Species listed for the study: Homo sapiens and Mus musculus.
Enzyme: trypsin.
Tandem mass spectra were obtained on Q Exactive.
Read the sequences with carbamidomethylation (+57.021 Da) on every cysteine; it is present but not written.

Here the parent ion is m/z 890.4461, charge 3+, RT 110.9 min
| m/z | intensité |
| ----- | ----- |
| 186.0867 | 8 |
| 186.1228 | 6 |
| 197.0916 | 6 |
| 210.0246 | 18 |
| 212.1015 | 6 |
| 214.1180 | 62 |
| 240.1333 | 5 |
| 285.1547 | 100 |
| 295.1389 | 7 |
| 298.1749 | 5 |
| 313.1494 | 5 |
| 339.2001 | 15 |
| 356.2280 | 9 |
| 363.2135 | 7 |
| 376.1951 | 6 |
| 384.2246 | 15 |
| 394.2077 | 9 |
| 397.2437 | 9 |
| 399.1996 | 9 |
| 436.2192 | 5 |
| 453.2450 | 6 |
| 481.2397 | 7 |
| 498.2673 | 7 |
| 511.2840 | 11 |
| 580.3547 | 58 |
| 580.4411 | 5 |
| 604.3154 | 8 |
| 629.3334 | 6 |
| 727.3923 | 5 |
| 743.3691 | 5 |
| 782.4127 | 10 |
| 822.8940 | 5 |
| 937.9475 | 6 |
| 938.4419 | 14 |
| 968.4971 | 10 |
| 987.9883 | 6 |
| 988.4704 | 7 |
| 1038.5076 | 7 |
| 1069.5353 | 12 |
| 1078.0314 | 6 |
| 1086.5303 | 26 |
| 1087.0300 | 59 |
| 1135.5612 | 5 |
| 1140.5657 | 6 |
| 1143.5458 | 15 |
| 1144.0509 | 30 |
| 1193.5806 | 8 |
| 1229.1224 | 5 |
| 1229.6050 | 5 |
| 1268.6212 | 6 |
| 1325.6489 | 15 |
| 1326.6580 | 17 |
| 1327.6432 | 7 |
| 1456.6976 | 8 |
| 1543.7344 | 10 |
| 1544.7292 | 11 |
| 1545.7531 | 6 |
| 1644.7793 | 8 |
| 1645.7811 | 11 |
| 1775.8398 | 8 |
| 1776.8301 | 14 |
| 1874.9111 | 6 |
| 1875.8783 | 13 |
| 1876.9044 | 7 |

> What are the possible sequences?
  VNAVNPTVVMTSMGQATWSDPHKAK	99%

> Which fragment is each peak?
{"y5": 580.35, "y7 +SD": 782.41, "y8 +W": 968.50, "y9 +T": 1069.54, "y10 +A": 1140.57, "y11 +Q": 1268.62, "y12 +G": 1325.65, "y13 +M": 1456.70, "y14 +S": 1543.73, "y15 +T": 1644.78, "y15 2+": 822.89, "y16 +M": 1775.84, "y17 +V": 1874.91, "y17 2+": 937.95, "y20 2+ +PTV": 1086.53, "y21 2+ +N": 1143.55, "b2 +VN": 214.12, "b3 +A": 285.15, "b4 +V": 384.22, "b5 +N": 498.27, "y20-NH3 2+": 1078.03, "b2-NH3": 197.09, "b5-NH3": 481.24, "b13-H2O": 1326.66, "b13-NH3": 1327.64, "a2": 186.12, "a4": 356.23, "int NA": 186.09, "int NP": 212.10, "int NPT-H2O": 295.14, "int PTV": 298.17, "int NPT": 313.15, "int PHK": 363.21, "int PTVV": 397.24, "int NAVN": 399.20, "int PTVVMT": 629.33, "y20 2+ 13C": 1087.03, "y21 2+ 13C": 1144.05, "y14 13C": 1544.73, "y15 13C": 1645.78, "y16 13C": 1776.83}

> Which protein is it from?
L-xylulose reductase (DCXR, Q7Z4W1, Homo sapiens), residues 174 to 198.

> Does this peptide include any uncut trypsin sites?
1; cleavage was missed after K23.